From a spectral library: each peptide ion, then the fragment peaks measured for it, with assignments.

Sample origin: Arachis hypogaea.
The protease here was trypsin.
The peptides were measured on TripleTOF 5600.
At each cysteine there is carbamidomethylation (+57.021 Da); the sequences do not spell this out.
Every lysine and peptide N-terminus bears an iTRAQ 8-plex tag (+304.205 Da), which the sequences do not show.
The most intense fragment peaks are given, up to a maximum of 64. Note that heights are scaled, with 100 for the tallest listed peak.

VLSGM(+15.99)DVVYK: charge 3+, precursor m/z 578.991
(110.069 | 25)
(129.098 | 12)
(136.075 | 38) <imm Y>
(138.036 | 21)
(141.094 | 19)
(143.099 | 18)
(143.116 | 11)
(145.105 | 18)
(147.106 | 26)
(159.076 | 19)
(160.085 | 11)
(163.095 | 13)
(163.107 | 13)
(175.116 | 19)
(187.068 | 29)
(187.111 | 13)
(201.182 | 71)
(203.180 | 24)
(205.192 | 14)
(215.117 | 11)
(219.192 | 49)
(221.193 | 19)
(244.090 | 35)
(244.100 | 15)
(305.206 | 25)
(315.166 | 13)
(323.214 | 19)
(376.270 | 17)
(386.262 | 15)
(396.193 | 12)
(404.268 | 39)
(404.287 | 57) <b1>
(407.122 | 14) <SGM(+15.99)D internal>
(419.243 | 9)
(420.236 | 19)
(442.254 | 11)
(451.313 | 100) <y1>
(468.262 | 10)
(517.345 | 10)
(517.364 | 24) <b2>
(517.384 | 9)
(520.200 | 10)
(532.331 | 11)
(548.372 | 13)
(582.295 | 9)
(604.411 | 11)
(614.372 | 25) <y2>
(614.391 | 35)
(629.370 | 19)
(629.396 | 14)
(661.429 | 15) <b4>
(700.393 | 21)
(700.418 | 19)
(700.441 | 13)
(713.433 | 12)
(713.455 | 13) <y3>
(808.451 | 12) <b5>
(813.500 | 41)
(814.514 | 9)
(859.458 | 20)
(859.492 | 15)
(923.465 | 29) <b6>
(923.500 | 22)
(1022.542 | 14) <b7>
Assignment confidence: 90%